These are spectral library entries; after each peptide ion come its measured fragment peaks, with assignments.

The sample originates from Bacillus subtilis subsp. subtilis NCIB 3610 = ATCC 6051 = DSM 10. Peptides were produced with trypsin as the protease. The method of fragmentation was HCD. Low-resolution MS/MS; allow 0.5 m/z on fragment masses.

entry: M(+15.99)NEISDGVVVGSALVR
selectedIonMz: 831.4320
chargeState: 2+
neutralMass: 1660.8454
mz_values: [213.2, 217.1, 234.1, 235.0, 243.1, 244.1, 245.1, 262.1, 263.2, 299.2, 310.2, 312.1, 327.1, 328.2, 329.3, 339.2, 357.1, 359.3, 360.1, 366.2, 373.1, 374.1, 387.2, 391.1, 392.2, 395.3, 401.2, 423.3, 428.2, 440.2, 441.2, 455.2, 458.2, 459.4, 472.1, 473.1, 476.1, 477.0, 482.4, 485.7, 487.0, 488.2, 504.2, 527.4, 545.3, 558.2, 572.2, 586.1, 602.3, 603.5, 685.2, 701.5, 800.6, 813.3, 814.3, 899.4, 900.3, 956.5, 957.5, 1063.4, 1071.5, 1072.4, 1158.6, 1159.6]
intensity_values: [0.10, 0.16, 0.06, 0.06, 0.08, 0.17, 0.17, 0.78, 0.08, 0.05, 0.10, 0.05, 0.19, 0.05, 0.07, 0.05, 0.08, 0.07, 0.07, 0.06, 0.11, 0.16, 0.08, 0.92, 0.09, 0.05, 0.07, 0.07, 0.07, 0.05, 0.09, 0.09, 0.16, 0.16, 0.08, 0.09, 0.10, 0.06, 0.06, 0.07, 0.06, 0.07, 0.13, 0.08, 0.09, 0.08, 0.07, 0.06, 0.57, 0.12, 0.06, 0.54, 0.69, 0.22, 0.30, 0.10, 0.07, 0.54, 0.11, 0.10, 0.23, 0.12, 1.00, 0.28]
assignment: [null, null, "a2", null, null, "b2-18", null, "b2", null, null, null, null, null, null, null, null, null, null, null, null, "b3-18", "b3-17", "y3", "b3", "b3 13C", null, null, null, null, "y4-18", "y4-17 or y9-18(2+)", null, "y4", null, null, null, "a4", null, null, null, "b4-17", null, "b4", null, "y5", null, null, null, "y6", null, null, null, "y8", null, null, "y9", "y9 13C", "y10", "y10 13C", null, "y11", "y11 13C", "y12", "y12 13C"]
Match probability: 99%

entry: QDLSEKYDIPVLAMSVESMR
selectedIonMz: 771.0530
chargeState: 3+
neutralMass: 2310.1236
mz_values: [201.1, 226.1, 244.1, 272.1, 310.2, 311.3, 316.1, 325.3, 340.1, 353.2, 357.2, 381.3, 393.2, 399.1, 410.2, 432.1, 456.1, 512.2, 517.1, 520.1, 522.2, 523.7, 529.6, 538.8, 545.0, 555.2, 581.2, 582.3, 586.4, 588.2, 595.4, 610.5, 621.2, 622.2, 630.9, 635.6, 636.5, 644.9, 658.1, 678.7, 701.3, 708.2, 709.2, 717.3, 736.2, 743.3, 753.2, 762.0, 839.2, 840.4, 910.3, 911.3, 961.3, 962.4, 979.4, 1023.6, 1024.7, 1075.5, 1076.4, 1092.4, 1093.5, 1100.6, 1122.5, 1171.5]
intensity_values: [0.12, 0.12, 0.25, 0.11, 0.27, 0.11, 0.17, 0.13, 0.14, 0.16, 0.22, 0.17, 0.40, 0.11, 0.12, 0.11, 0.11, 0.10, 0.11, 0.23, 0.38, 0.14, 0.27, 0.21, 0.15, 0.12, 0.11, 0.12, 0.23, 0.11, 0.19, 0.20, 0.51, 0.18, 0.27, 0.16, 0.16, 0.28, 0.13, 0.11, 0.18, 0.90, 0.24, 0.13, 0.11, 0.14, 0.16, 0.30, 0.94, 0.27, 1.00, 0.39, 0.13, 0.21, 0.16, 0.95, 0.23, 0.26, 0.16, 0.33, 0.24, 0.11, 0.19, 0.11]
assignment: [null, null, "b2", null, null, null, null, null, null, null, "b3", null, "y3", null, null, null, null, "y9(2+)", null, null, "y4", null, null, null, null, "b5-18", null, null, "b10-18(2+)", null, "b10(2+)", "y11(2+)", "y5", "y5 13C", null, null, null, "b11(2+)", null, null, "b6 or b12(2+)", "y6", "y6 13C", null, null, null, null, null, "y7", "y7 13C", "y8", "y8 13C", null, "b8-17", "b8", "y9", "y9 13C", "b9-17", "b9-17 13C", "b9 or y19(2+)", null, null, "y10", "b10-18"]
Match probability: 99%